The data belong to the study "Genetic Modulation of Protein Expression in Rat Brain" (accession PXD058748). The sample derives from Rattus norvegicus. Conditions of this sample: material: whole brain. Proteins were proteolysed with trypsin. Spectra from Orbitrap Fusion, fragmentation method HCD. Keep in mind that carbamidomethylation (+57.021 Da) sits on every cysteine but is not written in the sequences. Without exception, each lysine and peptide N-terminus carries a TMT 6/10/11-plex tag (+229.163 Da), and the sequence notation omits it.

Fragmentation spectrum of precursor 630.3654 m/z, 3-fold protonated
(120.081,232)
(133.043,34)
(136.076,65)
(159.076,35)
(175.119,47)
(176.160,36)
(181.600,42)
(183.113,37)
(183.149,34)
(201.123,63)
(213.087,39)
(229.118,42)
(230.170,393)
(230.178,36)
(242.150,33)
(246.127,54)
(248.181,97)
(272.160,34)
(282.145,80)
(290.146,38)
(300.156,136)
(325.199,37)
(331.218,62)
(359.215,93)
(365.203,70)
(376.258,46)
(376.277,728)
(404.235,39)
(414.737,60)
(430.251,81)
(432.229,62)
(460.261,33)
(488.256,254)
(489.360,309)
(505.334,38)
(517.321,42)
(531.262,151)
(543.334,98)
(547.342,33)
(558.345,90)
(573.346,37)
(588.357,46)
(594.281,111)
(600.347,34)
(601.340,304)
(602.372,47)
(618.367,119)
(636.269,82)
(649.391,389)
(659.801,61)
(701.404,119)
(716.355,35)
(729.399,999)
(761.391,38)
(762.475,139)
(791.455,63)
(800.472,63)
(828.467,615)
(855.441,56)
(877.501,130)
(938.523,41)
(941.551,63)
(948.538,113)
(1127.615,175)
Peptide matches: {"EELQVIADLCIK": "99%"}
Chemical formula: C78[13C]8H147N17[15N]2O25S; Mass error: -0.1 ppm; Matched intensity: 70%; Protein: Kynurenine--oxoglutarate transaminase 3 (Kyat3, Q58FK9)
Identified fragments: 729.399 is b4, 376.277 is y1, 828.467 is b5, 230.170 is cleaved tag, 649.391 is y3, 489.360 is y2, 601.340 is b3, 488.256 is b2, 1127.615 is b8, 762.475 is y4, 300.156 is int IAD, 877.501 is y5, 701.404 is a4, 948.538 is y6, 359.215 is b1, 430.251 is y5-H2O²⁺, 201.123 is int DL-CO, 941.551 is b6, 800.472 is a5, 331.218 is a1, 229.118 is int DL, 573.346 is a3, 325.199 is y3²⁺, 133.043 is imm C(cam), 460.261 is a2, 242.150 is int LQ